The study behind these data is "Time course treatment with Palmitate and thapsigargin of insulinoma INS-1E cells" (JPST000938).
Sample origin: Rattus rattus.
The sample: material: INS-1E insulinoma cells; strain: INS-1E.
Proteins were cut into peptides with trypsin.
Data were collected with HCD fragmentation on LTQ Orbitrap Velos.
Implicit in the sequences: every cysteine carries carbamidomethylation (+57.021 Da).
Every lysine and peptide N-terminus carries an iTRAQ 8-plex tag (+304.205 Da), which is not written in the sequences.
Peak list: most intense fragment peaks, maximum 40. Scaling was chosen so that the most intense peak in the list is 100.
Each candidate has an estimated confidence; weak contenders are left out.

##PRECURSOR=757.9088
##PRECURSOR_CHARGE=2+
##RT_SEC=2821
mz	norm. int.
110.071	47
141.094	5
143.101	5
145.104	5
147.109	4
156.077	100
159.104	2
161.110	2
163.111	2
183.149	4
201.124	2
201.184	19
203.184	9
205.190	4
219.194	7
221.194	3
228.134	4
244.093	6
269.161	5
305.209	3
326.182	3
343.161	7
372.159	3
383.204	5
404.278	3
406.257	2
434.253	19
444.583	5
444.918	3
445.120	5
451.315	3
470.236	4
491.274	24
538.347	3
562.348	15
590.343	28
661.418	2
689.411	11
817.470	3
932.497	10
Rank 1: EGVVQDLSGGIH [very high, 99%]
Modified residues: only the fixed ones
Precursor mass error: -0.8 ppm
Measured neutral mass: 1513.803 Da
Peak annotations:
y(1)	156.077
imm. H	110.071
b(3)	590.343
b(2)	491.274
b(1)	434.253
a(3)	562.348
b(4)	689.411
b(6)	932.497
internal-VQD	343.161
internal-QD	244.093
y(2)	269.161
y(4)	383.204
y(5)	470.236
internal-VQ	228.134
b(5)	817.470
whole tag	305.209
y(3)	326.182
internal-LS	201.124
a(4)	661.418
a(1)	406.257